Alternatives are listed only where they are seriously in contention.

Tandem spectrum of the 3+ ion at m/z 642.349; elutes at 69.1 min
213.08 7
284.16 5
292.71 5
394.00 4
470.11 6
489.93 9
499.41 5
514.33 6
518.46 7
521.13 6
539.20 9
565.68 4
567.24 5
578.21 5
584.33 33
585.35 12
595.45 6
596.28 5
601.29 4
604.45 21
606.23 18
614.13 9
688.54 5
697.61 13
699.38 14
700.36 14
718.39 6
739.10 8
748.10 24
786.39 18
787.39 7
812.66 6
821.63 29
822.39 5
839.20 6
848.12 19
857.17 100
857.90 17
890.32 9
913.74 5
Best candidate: no peptide assigned

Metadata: The study's record names Mus musculus and Rattus norvegicus. Conditions of this sample: material: brain membrane fraction; treatment: affinity purification with anti-PTPRS; method: Orbitrap Elite, CID top10. Proteolysis was carried out with trypsin. Fragmentation technique: CID. MS2 resolution: low (0.5 m/z tolerance).